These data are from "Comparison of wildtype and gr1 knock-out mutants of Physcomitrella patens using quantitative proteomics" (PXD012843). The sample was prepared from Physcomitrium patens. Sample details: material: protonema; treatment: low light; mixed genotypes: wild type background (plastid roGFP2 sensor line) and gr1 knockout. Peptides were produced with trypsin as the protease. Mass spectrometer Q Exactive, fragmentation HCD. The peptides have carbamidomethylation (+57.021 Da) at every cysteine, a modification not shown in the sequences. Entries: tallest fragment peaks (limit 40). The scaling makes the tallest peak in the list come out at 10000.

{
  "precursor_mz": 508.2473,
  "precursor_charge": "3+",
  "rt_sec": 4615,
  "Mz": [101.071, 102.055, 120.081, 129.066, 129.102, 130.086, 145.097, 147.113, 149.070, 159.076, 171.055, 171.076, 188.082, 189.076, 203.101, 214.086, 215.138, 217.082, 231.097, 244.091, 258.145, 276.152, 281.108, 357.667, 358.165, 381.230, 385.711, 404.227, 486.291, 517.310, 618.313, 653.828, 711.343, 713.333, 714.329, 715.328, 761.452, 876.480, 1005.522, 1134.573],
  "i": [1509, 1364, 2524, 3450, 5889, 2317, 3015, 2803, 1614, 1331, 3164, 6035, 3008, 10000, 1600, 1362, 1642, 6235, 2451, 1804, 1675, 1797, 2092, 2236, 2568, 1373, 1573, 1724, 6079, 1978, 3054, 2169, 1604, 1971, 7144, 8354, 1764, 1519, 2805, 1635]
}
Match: TDATEEDFKPIEK (99%)
Monoisotopic mass: 1521.7199 Da
Mass error: +0.1 ppm
Intensity explained: 39%
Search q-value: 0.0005
Species: Physcomitrium patens
Order not shown by the fragments: F8-K9, P10-I11
Annotation: E immonium 102.055, F immonium 120.081, y1-18 129.102, y1-17 130.086, y1 147.113, b2 217.082, y2-18 258.145, y2 276.152, y6^2 381.230, y4 486.291, y10^2 618.313, y11^2 653.828, y12^2 711.343, y6 761.452, y7 876.480, y8 1005.522, y9 1134.573